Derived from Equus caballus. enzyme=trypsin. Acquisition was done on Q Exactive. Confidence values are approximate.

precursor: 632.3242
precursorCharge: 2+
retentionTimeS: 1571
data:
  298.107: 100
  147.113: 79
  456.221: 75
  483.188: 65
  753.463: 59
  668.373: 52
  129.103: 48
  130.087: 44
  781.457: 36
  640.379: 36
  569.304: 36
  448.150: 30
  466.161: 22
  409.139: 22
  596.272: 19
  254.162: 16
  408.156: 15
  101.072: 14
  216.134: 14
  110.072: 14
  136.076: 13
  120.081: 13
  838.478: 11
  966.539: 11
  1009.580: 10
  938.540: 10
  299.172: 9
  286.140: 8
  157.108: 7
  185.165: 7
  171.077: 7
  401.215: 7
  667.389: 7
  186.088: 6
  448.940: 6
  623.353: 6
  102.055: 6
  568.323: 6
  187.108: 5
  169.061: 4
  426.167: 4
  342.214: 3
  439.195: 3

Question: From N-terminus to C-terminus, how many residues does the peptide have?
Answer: 11 amino acid residues.

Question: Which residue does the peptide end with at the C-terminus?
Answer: Lysine, written K.

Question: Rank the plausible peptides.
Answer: RPSDIVIGQC(triox)K, probability 90%

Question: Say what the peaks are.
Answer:
147.113 → y1
298.107 → y2
426.167 → y3
483.188 → y4
596.272 → y5
254.162 → b2
456.221 → b4
569.304 → b5
668.373 → b6
781.457 → b7
838.478 → b8
966.539 → b9
129.103 → y1-H2O
130.087 → y1-NH3
408.156 → y3-H2O
409.139 → y3-NH3
466.161 → y4-NH3
439.195 → b4-NH3
640.379 → a6
753.463 → a7
938.540 → a9
186.088 → internal GQ
299.172 → internal IGQ
101.072 → immonium Q

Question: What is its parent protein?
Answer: Histidine-rich glycoprotein (hrg, A0A915VF08), residues 99 to 109.

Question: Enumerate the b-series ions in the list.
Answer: b2, b4, b5, b6, b7, b8 and b9.

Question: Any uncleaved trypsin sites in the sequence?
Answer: No site was missed.